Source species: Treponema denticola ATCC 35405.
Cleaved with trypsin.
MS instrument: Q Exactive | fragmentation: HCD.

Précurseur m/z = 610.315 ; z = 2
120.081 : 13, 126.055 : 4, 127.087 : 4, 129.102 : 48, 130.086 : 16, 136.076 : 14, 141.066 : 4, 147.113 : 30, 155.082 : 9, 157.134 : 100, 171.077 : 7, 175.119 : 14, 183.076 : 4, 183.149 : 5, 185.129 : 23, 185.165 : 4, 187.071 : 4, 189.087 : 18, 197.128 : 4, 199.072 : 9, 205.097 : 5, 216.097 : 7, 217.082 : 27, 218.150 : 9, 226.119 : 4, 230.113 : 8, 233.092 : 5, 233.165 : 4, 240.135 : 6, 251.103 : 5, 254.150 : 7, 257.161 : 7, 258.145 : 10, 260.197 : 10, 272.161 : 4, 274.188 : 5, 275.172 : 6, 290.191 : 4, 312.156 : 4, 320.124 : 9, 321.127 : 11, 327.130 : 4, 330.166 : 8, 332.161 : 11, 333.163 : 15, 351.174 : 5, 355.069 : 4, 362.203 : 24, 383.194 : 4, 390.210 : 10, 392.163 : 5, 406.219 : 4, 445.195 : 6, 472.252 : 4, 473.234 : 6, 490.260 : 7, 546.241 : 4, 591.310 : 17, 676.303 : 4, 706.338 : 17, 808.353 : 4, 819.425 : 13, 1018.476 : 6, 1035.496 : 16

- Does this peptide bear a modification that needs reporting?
  No reportable modification.

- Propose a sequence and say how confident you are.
  AISELDTQSQK
Match probability: 0.99

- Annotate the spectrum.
  y1-18 at 129.102, y1-17 at 130.086, y1 at 147.113, a2 at 157.134, b2 at 185.129, int. SE-28 at 189.087, int. SE-18 at 199.072, int. QS at 216.097, int. SE at 217.082, int. TQ at 230.113, b3-18 at 254.150, y2-18 at 257.161, y2-17 at 258.145, b3 at 272.161, y2 at 275.172, int. ISE-18 at 312.156, int. ISE at 330.166, y3 at 362.203, b4-18 at 383.194, int. SELD at 445.195, y4-18 at 472.252, y4-17 at 473.234, y4 at 490.260, y5 at 591.310, y6 at 706.338, y7 at 819.425, y9-17 at 1018.476, y9 at 1035.496